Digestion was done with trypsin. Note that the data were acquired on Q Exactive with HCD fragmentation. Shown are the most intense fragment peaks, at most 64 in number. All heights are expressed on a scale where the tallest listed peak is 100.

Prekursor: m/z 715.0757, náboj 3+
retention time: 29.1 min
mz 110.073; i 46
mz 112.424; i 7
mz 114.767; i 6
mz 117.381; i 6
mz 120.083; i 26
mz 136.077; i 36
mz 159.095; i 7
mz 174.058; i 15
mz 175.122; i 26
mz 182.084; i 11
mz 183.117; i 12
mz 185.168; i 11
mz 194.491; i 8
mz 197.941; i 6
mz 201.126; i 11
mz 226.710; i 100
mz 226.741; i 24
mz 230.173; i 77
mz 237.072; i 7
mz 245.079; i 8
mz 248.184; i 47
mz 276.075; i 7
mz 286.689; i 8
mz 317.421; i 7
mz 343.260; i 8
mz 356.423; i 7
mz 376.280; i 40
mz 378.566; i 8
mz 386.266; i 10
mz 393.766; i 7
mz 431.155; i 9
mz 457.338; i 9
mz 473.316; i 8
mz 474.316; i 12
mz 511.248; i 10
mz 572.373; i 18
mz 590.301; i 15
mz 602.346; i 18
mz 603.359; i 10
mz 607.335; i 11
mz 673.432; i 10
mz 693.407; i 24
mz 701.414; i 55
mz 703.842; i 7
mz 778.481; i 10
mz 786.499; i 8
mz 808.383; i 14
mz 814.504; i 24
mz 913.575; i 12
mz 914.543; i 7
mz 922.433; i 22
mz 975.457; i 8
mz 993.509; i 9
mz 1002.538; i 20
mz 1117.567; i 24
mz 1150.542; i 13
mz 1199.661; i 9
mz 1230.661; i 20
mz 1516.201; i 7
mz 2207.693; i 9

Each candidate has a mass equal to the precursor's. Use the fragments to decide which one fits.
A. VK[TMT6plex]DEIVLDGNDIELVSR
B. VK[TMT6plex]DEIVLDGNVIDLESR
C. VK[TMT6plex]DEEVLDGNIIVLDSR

A
Matches among the b and y ions: 12 for A, 10 for B and 5 for C.

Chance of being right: 99%
Assigned peaks: 230.17: cleaved tag, 701.41: b4, 175.12: y1, 814.50: b5, 1117.57: y10, 1230.66: y11, 1002.54: y9, 572.37: b3, 602.35: K[TMT6plex]DE internal, 474.32: y4, 913.58: b6, 603.36: y5, 457.34: b2, 786.50: a5, 286.69: b3++